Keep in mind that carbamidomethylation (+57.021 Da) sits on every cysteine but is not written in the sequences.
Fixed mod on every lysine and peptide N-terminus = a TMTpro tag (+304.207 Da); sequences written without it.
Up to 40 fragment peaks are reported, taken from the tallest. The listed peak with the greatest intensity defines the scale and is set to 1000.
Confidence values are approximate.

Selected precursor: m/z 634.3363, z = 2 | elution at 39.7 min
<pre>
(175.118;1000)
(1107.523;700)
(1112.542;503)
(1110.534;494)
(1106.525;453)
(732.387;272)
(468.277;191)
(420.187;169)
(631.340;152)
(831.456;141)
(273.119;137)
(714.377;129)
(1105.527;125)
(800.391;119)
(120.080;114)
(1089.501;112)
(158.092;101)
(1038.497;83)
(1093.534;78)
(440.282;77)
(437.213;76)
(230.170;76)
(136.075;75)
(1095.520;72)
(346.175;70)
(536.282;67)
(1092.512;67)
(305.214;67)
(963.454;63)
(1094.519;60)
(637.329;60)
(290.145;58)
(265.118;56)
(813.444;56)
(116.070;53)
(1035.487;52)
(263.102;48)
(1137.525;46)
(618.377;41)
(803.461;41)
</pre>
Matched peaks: y1 = 175.118; b3 = 732.387; b1 = 468.277; y3-NH3 = 420.187; b2 = 631.340; b4 = 831.456; y2-NH3 = 273.119; b3-H2O = 714.377; y6 = 800.391; immonium F = 120.080; y1-NH3 = 158.092; a1 = 440.282; y3 = 437.213; immonium Y = 136.075; y4 = 536.282; cleaved tag = 305.214; y5 = 637.329; y2 = 290.145; YT internal = 265.118; b4-H2O = 813.444; FD internal = 263.102; a4 = 803.461
Sequence: YYTVFDR - firm, 99%
Modified residues: only the fixed ones | Molecular formula: C54[13C]7H87N11[15N]2O16 | Calculated monoisotopic mass: 1266.6569 Da | Error: +0.9 ppm | Matched intensity: 50% | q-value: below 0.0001 | Order not fixed by the main ion series: none

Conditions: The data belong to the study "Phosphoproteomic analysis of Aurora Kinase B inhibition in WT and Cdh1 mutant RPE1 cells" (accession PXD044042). Source species: Homo sapiens. Recorded for this sample: strain: RPE1; material: cells; tmt mix: wild type and Cdh1 mutant, barasertib and untreated. The digesting enzyme was trypsin. Fragmentation was carried out by HCD, with Orbitrap Eclipse as the instrument.